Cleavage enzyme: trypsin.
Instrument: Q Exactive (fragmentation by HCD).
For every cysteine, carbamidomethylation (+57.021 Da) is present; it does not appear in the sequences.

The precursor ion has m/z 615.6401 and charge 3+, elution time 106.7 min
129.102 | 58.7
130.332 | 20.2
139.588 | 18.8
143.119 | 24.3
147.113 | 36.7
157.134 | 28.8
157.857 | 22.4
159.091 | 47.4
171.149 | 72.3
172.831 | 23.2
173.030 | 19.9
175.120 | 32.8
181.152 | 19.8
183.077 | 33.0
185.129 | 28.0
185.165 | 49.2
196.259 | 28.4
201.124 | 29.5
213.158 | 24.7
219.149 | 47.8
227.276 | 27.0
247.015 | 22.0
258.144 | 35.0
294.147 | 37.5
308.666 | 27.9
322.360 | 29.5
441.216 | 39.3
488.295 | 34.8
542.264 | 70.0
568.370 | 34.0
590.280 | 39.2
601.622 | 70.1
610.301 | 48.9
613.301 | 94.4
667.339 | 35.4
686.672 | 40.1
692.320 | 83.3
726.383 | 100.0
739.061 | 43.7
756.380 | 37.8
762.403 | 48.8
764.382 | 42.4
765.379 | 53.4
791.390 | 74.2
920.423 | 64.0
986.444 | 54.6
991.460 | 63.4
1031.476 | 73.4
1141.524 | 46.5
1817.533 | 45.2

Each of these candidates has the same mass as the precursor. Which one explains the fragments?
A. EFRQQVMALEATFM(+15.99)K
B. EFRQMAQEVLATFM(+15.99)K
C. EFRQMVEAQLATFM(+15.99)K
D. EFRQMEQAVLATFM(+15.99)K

Which one? C, EFRQMVEAQLATFM(+15.99)K.

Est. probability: 0.99
Marked peaks:
m/z 726.383: y6
m/z 613.301: y5
m/z 692.320: b5
m/z 791.390: b6
m/z 542.264: y4
m/z 920.423: b7
m/z 991.460: b8
m/z 129.102: y1-H2O
m/z 441.216: y3
m/z 294.147: y2
m/z 147.113: y1